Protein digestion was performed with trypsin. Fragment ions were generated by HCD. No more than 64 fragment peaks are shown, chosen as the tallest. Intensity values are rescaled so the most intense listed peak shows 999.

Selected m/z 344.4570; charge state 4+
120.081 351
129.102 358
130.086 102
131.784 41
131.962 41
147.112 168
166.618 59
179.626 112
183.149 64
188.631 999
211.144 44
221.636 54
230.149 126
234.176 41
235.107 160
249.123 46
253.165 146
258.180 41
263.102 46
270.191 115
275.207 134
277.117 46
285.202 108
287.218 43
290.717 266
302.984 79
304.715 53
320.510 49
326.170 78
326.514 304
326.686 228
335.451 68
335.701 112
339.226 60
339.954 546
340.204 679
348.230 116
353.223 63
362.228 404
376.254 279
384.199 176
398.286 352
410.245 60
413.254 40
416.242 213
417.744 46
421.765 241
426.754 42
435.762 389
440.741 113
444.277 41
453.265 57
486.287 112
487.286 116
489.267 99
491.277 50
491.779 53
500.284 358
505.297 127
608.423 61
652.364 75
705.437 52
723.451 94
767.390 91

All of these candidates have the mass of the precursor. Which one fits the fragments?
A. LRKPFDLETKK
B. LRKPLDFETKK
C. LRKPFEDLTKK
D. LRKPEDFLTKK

Result: B, LRKPLDFETKK.

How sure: confident
Fragment annotation: 188.631 is y3²⁺ | 340.204 is precursor-NH3⁴⁺ | 339.954 is precursor-H2O⁴⁺ | 362.228 is b6²⁺ | 435.762 is b7²⁺ | 129.102 is y1-H2O | 500.284 is b8²⁺ | 398.286 is b3 | 120.081 is F immonium | 326.514 is y8³⁺ | 376.254 is y3 | 326.686 is y5²⁺ | 384.199 is y6²⁺ | 147.112 is y1 | 235.107 is DF-CO internal | 253.165 is b2-NH3 | 275.207 is y2 | 505.297 is y4 | 230.149 is TK internal | 487.286 is y4-H2O | 270.191 is b2 | 440.741 is y7²⁺ | 179.626 is y3-H2O²⁺ | 285.202 is RK internal | 130.086 is y1-NH3 | 489.267 is y8²⁺ | 723.451 is b6 | 767.390 is y6 | 326.170 is PLD internal | 652.364 is y5 | 183.149 is PL-CO internal | 353.223 is b6-H2O²⁺ | 608.423 is b5 | 304.715 is b5²⁺ | 491.779 is b8-H2O²⁺ isotope | 705.437 is b6-H2O | 491.277 is b8-H2O²⁺ | 249.123 is FE-CO internal | 263.102 is DF internal | 277.117 is FE internal | 211.144 is PL internal | 426.754 is b7-H2O²⁺ | 258.180 is y2-NH3